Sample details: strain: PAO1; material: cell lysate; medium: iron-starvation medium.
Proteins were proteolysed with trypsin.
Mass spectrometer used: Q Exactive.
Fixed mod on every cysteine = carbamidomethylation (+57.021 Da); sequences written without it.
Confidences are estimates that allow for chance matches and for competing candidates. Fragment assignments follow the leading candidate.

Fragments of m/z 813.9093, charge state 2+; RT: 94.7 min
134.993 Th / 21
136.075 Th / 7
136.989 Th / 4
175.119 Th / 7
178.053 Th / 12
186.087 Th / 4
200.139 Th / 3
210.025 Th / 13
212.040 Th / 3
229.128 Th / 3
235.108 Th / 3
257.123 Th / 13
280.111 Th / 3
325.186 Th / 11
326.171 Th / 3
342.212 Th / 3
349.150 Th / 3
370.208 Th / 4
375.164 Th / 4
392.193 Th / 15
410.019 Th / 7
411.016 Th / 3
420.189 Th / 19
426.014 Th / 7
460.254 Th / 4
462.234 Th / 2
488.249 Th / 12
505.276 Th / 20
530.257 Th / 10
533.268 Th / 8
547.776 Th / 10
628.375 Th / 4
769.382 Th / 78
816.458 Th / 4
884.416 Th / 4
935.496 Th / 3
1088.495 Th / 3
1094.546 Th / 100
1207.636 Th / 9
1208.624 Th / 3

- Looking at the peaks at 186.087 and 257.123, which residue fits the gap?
  Spacing 71.036 -> alanine (A), residue mass 71.037.

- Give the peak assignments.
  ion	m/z
y10	1094.546
y7	769.382
a6	505.276
b5	420.189
a5	392.193
b4	257.123
y4	530.257
y10++	547.776
y11	1207.636
b6	533.268
imm(Y)	136.075
y1	175.119
y8	884.416
b3	186.087
a4	229.128
internal GGAY	349.150
internal PLD	326.171
internal AY	235.108

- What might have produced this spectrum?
  #1 AGGAYLPLDPAAPEER | 0.99

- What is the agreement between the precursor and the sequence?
  We calculate m/z 813.9097, so the error is -0.5 ppm.